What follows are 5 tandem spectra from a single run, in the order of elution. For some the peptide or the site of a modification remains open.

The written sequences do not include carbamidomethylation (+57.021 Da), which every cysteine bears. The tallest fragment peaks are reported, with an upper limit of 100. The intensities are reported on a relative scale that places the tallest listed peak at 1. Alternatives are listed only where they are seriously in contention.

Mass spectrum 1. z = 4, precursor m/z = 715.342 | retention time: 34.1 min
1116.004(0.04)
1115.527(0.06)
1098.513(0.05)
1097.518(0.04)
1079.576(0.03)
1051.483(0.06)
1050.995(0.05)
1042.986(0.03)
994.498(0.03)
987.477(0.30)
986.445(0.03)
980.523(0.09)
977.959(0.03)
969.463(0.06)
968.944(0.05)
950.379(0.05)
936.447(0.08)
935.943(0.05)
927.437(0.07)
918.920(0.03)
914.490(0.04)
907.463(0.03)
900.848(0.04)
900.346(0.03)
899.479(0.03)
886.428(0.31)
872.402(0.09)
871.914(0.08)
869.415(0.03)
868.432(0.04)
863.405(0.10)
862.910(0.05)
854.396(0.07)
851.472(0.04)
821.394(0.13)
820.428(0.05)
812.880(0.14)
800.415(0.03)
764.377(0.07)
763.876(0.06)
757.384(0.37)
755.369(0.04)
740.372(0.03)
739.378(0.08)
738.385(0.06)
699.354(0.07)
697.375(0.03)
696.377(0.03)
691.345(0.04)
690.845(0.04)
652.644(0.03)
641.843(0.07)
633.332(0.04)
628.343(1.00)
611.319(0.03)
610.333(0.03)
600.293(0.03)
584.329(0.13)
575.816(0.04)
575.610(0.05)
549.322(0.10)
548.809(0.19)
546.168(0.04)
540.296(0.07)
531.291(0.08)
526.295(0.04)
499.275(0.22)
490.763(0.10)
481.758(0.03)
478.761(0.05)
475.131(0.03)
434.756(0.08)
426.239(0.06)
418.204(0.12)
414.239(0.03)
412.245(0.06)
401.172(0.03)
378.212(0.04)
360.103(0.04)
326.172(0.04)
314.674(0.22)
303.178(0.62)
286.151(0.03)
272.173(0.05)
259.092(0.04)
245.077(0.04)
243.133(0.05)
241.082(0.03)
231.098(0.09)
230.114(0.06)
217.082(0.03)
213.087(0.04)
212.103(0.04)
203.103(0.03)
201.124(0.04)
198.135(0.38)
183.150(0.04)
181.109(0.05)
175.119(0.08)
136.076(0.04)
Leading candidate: [Acetyl]-RKETAGALEVADDEDTQTEEPLDQR
Assignment confidence: fairly high
Not ruled out: none found
Peak assignments:
- 175.12: y1
- 303.18: y2
- 418.20: y3
- 531.29: y4
- 757.38: y6
- 886.43: y7
- 987.48: y8
- 1115.53: y9
- 628.34: b5
- 314.67: b5^2
- 764.38: b14^2
- 872.40: b16^2
- 1051.48: b19^2
- 1116.00: b20^2
- 286.15: y2-NH3
- 969.46: y8-H2O
- 1097.52: y9-H2O
- 1098.51: y9-NH3
- 610.33: b5-H2O
- 611.32: b5-NH3
- 738.39: b7-H2O
- 739.38: b7-NH3
- 851.47: b8-H2O
- 426.24: b8-H2O^2
- 980.52: b9-H2O
- 490.76: b9-H2O^2
- 1079.58: b10-H2O
- 540.30: b10-H2O^2
- 575.82: b11-H2O^2
- 633.33: b12-H2O^2
- 690.85: b13-H2O^2
- 755.37: b14-H2O^2
- 812.88: b15-H2O^2
- 863.41: b16-H2O^2
- 927.44: b17-H2O^2
- 977.96: b18-H2O^2
- 203.10: int(ET-CO)
- 212.10: int(TQ-H2O)
- 213.09: int(ET-H2O)
- 217.08: int(DT)
- 230.11: int(TQ)
- 231.10: int(ET)
- 241.08: int(EE-H2O)
- 243.13: int(LE)
- 245.08: int(DE)
- 259.09: int(EE)
- 326.17: int(PLD)
- 360.10: int(DDE)
- 475.13: int(DDED)
- 691.35: b13-H2O^2 M+1

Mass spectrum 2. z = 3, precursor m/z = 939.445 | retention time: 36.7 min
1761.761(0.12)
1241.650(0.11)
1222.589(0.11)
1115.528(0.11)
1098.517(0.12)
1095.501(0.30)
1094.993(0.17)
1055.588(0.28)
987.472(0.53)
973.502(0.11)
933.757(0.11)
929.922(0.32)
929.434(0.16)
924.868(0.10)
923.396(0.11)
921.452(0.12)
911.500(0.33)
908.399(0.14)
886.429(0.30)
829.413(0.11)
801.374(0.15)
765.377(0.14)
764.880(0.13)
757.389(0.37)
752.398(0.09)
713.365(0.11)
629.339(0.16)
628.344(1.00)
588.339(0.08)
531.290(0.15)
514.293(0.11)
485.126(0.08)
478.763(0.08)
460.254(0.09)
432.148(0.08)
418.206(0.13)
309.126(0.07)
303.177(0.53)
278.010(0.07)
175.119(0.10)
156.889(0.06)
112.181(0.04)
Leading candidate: RKETAGALEVADDEDTQTEEPLDQR
Assignment confidence: high
Not ruled out: none found
Peak assignments:
- 175.12: y1
- 303.18: y2
- 418.21: y3
- 531.29: y4
- 628.34: y5
- 757.39: y6
- 886.43: y7
- 987.47: y8
- 1115.53: y9
- 1761.76: y15
- 478.76: b9^2
- 1055.59: b10
- 1241.65: b12
- 1094.99: b20^2
- 1098.52: y9-NH3
- 933.76: p-NH3^3
- 1095.50: b20^2 M+1

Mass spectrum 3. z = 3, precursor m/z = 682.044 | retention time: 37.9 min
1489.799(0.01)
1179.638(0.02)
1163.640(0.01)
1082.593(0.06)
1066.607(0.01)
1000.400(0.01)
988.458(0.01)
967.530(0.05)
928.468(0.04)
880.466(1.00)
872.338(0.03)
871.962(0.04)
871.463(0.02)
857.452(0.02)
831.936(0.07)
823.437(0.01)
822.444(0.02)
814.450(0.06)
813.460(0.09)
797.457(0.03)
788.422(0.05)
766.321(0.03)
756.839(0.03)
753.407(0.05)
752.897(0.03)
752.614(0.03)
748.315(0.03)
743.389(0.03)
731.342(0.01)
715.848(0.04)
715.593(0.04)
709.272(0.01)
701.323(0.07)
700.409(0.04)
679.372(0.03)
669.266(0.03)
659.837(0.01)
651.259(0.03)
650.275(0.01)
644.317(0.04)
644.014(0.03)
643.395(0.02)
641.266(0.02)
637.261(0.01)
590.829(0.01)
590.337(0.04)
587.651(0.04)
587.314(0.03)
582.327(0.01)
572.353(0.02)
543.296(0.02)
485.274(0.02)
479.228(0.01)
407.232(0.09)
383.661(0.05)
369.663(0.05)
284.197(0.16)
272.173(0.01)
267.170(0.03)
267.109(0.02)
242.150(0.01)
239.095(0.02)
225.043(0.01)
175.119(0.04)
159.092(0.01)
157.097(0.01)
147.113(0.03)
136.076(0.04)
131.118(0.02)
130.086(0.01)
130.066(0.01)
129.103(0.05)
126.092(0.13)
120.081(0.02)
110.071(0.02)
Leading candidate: [Carbamyl]-IKPSAFYARPQQTIQPR
Assignment confidence: high
Not ruled out: none found
Peak assignments:
- 175.12: y1
- 272.17: y2
- 967.53: y8
- 679.37: y11^2
- 752.90: y12^2
- 788.42: y13^2
- 831.94: y14^2
- 880.47: y15^2
- 587.31: y15^3
- 157.10: b1
- 823.44: y14-NH3^2
- 871.46: y15-H2O^2
- 871.96: y15-NH3^2
- 129.10: a1
- 242.15: int(IQ)
- 120.08: F immonium
- 136.08: Y immonium
- 587.65: y15^3 M+1

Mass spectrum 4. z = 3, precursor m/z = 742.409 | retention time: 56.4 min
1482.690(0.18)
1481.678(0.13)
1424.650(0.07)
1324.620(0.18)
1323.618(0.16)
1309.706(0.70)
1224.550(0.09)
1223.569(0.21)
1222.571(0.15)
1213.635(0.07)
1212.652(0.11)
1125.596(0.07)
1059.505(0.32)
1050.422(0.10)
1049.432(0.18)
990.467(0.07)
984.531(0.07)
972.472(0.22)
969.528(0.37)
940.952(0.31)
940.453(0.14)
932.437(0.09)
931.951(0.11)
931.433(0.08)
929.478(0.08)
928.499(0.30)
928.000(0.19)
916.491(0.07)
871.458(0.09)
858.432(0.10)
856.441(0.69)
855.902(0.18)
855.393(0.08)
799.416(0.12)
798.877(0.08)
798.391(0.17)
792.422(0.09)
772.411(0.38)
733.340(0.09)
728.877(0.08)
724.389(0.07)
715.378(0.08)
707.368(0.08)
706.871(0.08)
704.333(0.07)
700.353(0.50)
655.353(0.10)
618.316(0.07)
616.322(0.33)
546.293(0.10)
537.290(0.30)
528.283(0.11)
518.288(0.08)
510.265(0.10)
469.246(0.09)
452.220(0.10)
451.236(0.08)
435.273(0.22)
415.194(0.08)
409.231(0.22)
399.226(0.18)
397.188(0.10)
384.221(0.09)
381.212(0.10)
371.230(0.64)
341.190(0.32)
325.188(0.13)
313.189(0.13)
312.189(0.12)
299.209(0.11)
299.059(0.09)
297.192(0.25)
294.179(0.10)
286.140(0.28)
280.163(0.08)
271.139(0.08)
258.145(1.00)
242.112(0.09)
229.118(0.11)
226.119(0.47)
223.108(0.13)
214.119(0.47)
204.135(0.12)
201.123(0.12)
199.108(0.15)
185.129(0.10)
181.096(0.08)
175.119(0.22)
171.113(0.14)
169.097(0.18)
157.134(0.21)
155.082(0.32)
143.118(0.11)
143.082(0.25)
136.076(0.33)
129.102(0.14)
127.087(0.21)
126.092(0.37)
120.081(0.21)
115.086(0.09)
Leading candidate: [Acetyl]-SKLPTLSFPSGVIGVYGAPHR
Assignment confidence: fairly high
Not ruled out: none found
Peak assignments:
- 175.12: y1
- 409.23: y3
- 537.29: y5
- 700.35: y6
- 799.42: y7
- 856.44: y8
- 969.53: y9
- 1212.65: y12
- 1309.71: y13
- 655.35: y13^2
- 772.41: y15^2
- 928.00: y18^2
- 984.53: y19^2
- 258.15: b2
- 371.23: b3
- 226.12: int(GAP)
- 242.11: int(PSG)
- 399.23: int(PTLS)
- 546.29: int(PTLSF)
- 120.08: F immonium
- 136.08: Y immonium
- 928.50: y18^2 M+1

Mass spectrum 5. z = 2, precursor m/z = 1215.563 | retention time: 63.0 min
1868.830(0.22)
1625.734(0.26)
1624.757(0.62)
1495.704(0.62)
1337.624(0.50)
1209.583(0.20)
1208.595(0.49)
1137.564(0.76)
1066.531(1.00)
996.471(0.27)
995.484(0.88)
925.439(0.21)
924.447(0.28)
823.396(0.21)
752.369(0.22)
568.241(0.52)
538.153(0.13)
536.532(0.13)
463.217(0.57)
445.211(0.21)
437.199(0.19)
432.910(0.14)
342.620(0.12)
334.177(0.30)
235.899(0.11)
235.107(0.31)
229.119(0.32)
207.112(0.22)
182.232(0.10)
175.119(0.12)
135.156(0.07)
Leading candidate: SFVEVNEEGTEAAAATAAIMMMR via the M+1 peak
Assignment confidence: medium
Not ruled out: SFVEVN[Deamidated]EEGTEAAAATAAIMMMR (very low)
A deamidated peptide is hard to tell from a heavier isotope of the unmodified one.
Peak assignments for the first candidate:
- 175.12: y1
- 437.20: y3
- 568.24: y4
- 752.37: y6
- 823.40: y7
- 924.45: y8
- 995.48: y9
- 1066.53: y10
- 1137.56: y11
- 1208.60: y12
- 1337.62: y13
- 1495.70: y15
- 1624.76: y16
- 235.11: b2
- 334.18: b3
- 463.22: b4
- 445.21: b4-H2O
- 207.11: a2
- 229.12: int(VE)

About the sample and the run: The biological source of the sample is Homo sapiens. The peptides come from proteins digested with trypsin. Fragmentation mode: HCD.